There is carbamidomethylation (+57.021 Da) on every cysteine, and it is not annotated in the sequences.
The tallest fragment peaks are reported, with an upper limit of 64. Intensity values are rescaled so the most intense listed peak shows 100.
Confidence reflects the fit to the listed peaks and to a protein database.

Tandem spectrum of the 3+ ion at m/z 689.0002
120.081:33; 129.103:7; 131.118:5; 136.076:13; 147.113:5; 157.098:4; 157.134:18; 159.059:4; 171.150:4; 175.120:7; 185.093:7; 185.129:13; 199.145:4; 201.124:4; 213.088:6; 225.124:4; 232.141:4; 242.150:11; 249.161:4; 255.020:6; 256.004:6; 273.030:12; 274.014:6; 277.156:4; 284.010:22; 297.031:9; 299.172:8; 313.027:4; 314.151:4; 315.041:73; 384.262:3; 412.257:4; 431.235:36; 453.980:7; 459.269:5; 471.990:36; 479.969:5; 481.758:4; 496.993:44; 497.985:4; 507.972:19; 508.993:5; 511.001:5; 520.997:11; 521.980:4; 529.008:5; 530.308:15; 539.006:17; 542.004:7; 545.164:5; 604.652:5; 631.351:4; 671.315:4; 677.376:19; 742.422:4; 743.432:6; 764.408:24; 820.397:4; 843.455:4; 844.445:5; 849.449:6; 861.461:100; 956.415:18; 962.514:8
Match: LQGIN[+0.9840]CGPDFTPSFANLGR
Probability: 0.99
Formula: C90H137N25O29S | Monoisotopic mass: 2063.9735 Da | Bond coverage: 12 of 18 | Protein's organism: Homo sapiens | Precursor neutral mass: 2063.979 Da
Fragment assignments:
y8: 861.46
y8 2+: 431.24
imm. F: 120.08
y7: 764.41
y6: 677.38
b9: 956.42
y5: 530.31
b2: 242.15
b3: 299.17
y9: 962.51
y1: 175.12
int. PS: 185.09
int. PD: 213.09
y4: 459.27
int. PS-CO: 157.10
y2: 232.14
b2-NH3: 225.12
y8-H2O: 843.46
b4: 412.26
y9 2+: 481.76
a4: 384.26

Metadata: Biological source: Homo sapiens. Protein digestion was performed with trypsin. The technique used to fragment the peptides was HCD.